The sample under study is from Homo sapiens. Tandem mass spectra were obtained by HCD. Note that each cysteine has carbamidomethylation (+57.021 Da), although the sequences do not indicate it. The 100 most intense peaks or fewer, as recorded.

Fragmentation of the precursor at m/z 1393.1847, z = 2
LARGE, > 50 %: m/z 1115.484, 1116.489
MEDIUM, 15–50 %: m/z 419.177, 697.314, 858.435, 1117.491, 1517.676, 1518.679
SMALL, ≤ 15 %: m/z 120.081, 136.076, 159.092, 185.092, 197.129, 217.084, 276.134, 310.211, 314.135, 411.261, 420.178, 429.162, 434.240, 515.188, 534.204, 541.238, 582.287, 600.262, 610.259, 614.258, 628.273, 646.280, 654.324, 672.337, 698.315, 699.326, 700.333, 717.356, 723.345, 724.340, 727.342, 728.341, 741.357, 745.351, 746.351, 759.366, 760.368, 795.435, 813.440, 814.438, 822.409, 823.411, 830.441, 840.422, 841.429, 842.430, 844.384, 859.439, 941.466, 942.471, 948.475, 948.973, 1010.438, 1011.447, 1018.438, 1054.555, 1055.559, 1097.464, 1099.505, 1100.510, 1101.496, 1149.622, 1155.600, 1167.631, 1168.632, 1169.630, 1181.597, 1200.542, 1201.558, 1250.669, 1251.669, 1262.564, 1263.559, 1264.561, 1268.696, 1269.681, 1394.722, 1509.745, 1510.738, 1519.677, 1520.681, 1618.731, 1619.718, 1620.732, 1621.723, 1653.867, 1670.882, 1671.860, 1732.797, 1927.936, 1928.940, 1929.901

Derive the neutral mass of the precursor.
2784.355 Da, which is the difference m/z − 1.00728 multiplied by 2.

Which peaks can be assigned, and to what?
mz,ion
419.177,y4
534.204,y5
1018.438,y10
1115.484,y11
1262.564,y12
1517.676,y15
1618.731,y16
1927.936,y19
745.351,b7
858.435,b8
1054.555,b10
1167.631,b11
1268.696,b12
1670.882,b16
217.084,y2-H2O
1097.464,y11-H2O
614.258,b6-H2O
727.342,b7-H2O
840.422,b8-H2O
1149.622,b11-H2O
1250.669,b12-H2O
717.356,a7
830.441,a8
185.092,int PS
197.129,int PV
310.211,int LPV
314.135,int PSE
411.261,int PVLT
429.162,int DPSE
582.287,int PPSTAQ
600.262,int PSTAQD
120.081,immonium F
159.092,immonium W
420.178,y4 iso1
728.341,b7-H2O iso1
746.351,b7 iso1
841.429,b8-H2O iso1
842.430,b8-H2O iso2
859.439,b8 iso1
1055.559,b10 iso1
1116.489,y11 iso1
1117.491,y11 iso2
1168.632,b11 iso1
1169.630,b11 iso2
1251.669,b12-H2O iso1
1263.559,y12 iso1
1264.561,y12 iso2
1518.679,y15 iso1
1519.677,y15 iso2
1520.681,y15 iso3
1928.940,y19 iso1

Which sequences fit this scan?
VSSWGDLLPVLTPSAFPPSTAQDPSES
Estimated confidence: confident, 99%
Other possibilities: -

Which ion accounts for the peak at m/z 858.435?
That peak, m/z 858.435, is b8: the first 8 residues (VSSWGDLL), charge 1+.

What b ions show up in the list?
b7, b8, b10, b11, b12 and b16.